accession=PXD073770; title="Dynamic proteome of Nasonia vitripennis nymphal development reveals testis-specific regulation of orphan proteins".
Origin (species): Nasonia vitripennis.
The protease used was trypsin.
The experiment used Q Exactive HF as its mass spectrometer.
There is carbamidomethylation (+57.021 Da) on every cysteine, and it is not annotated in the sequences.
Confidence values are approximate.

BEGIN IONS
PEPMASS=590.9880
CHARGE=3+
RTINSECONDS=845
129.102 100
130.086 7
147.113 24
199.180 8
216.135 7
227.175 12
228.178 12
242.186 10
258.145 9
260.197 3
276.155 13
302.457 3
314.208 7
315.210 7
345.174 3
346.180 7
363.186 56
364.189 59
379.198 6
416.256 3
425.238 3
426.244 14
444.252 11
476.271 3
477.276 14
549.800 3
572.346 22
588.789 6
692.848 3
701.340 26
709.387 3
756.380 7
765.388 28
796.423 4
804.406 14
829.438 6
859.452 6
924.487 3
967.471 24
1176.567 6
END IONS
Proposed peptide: IKKPQHDQSGTYQIK
Match confidence: 0.99
Modified residues: none | Chemical formula: C78H127N23O24 | Precursor mass error: -0.1 ppm | Intensity explained: 44% | Bonds covered: 9 of 14 | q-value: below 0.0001 | Order not shown by the fragments: P4-Q5, H6-D7, G10-Q13
Fragment matches: 129.102 is y1-H2O; 130.086 is y1-NH3; 147.113 is y1; 242.186 is b2; 260.197 is y2; 588.789 is y10^2; 701.340 is y12^2; 709.387 is y6; 756.380 is b13^2; 765.388 is y13^2; 796.423 is y7; 804.406 is b14-NH3^2; 829.438 is y14^2; 924.487 is y8; 1176.567 is y10